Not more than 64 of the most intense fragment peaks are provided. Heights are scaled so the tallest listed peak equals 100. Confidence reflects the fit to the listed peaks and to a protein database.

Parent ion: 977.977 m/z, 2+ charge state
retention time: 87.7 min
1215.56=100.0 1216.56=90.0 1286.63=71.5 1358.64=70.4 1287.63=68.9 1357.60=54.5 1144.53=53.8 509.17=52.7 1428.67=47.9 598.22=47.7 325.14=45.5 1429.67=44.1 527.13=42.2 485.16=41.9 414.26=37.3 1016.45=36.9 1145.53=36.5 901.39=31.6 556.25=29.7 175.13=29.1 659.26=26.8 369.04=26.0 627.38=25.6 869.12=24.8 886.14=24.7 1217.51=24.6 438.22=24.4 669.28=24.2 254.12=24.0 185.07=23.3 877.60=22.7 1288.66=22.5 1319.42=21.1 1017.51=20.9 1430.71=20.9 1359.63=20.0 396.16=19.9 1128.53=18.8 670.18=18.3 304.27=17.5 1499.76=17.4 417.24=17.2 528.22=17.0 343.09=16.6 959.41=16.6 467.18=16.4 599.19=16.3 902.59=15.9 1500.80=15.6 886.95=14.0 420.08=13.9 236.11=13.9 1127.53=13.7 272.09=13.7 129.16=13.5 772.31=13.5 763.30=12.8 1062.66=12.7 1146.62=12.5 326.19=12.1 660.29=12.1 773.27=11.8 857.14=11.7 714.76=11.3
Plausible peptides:
#1 [+42.0106]-AAPSSAAAAAQDELNQLER - 99%
Calculated mass: 1953.9392 Da | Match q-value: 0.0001 | Order not fixed by the main ion series: A1-A2, P3-S4, N15-Q16, L17-E18
Ions assigned: y1 175.13 | y3 417.24 | y5 659.26 | y6 772.31 | y7 901.39 | y8 1016.45 | y9 1144.53 | y10 1215.56 | y11 1286.63 | y12 1357.60 | y13 1428.67 | y13++ 714.76 | y14 1499.76 | y17++ 886.14 | b2 185.07 | b4 369.04 | b6 527.13 | b7 598.22 | b8 669.28 | y9-NH3 1127.53 | b5-H2O 438.22 | b6-H2O 509.17 | a3 254.12 | b7 M+1 599.19 | y5 M+1 660.29 | y8 M+1 1017.51 | y9 M+1 1145.53 | y10 M+1 1216.56 | y11 M+1 1287.63 | y13 M+1 1429.67 | y14 M+1 1500.80

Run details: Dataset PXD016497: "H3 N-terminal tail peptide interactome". Species: Xenopus laevis. Recorded for this sample: material: egg extract; extract: biotinylated H3.3 N-terminal tail peptide pull-down, streptavidin beads. Protease: trypsin. Spectra from Orbitrap Fusion, fragmentation method HCD. Fragment m/z values are accurate only to about 0.5.